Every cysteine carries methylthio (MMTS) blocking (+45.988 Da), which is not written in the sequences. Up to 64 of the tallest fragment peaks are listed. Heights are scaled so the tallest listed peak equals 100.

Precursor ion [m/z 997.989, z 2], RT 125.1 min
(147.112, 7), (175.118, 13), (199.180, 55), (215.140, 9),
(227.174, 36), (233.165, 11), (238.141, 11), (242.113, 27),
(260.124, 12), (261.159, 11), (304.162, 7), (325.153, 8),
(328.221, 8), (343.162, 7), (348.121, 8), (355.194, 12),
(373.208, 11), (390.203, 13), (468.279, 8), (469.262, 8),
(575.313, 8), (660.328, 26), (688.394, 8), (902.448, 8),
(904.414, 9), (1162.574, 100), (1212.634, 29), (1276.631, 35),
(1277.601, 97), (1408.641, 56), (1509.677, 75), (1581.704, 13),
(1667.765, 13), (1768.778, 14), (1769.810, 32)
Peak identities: 1162.574 y9, 1277.601 y10, 1509.677 y12, 1408.641 y11, 199.180 a2, 227.174 b2, 242.113 int. TSA-H2O, 660.328 y5, 1768.778 y15, 175.118 y1, 1667.765 y14, 260.124 int. TSA, 373.208 int. ITSA, 215.140 int. IT, 902.448 y7, 328.221 b3, 468.279 b5-H2O, 348.121 int. TMD, 304.162 y2
Plausible peptides:
* IITSATMDYPEINLEER: very strong
PTMs: none
Formula: C86H139N21O31S
Calculated monoisotopic mass: 1993.9667 Da
Share of listed intensity explained: 72%
Bonds covered: 10 of 16
Source protein: Protein MSN5 (MSN5, P52918)
Organism: Saccharomyces cerevisiae
Precursor neutral mass: 1993.963 Da

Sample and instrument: Taxon: Saccharomyces cerevisiae. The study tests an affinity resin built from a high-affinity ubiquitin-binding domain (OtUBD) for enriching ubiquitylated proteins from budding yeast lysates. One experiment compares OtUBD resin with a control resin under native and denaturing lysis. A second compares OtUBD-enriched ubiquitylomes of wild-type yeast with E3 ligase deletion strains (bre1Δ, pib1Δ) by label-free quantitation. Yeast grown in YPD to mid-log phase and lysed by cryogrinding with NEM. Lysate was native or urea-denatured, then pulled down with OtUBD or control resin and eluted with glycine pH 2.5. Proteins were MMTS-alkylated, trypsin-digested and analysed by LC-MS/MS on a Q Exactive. Conditions of this sample: material: whole cell lysate, affinity pulldown eluate; medium: YPD; time: mid-exponential phase. Proteolytic enzyme: trypsin. The data come from Q Exactive.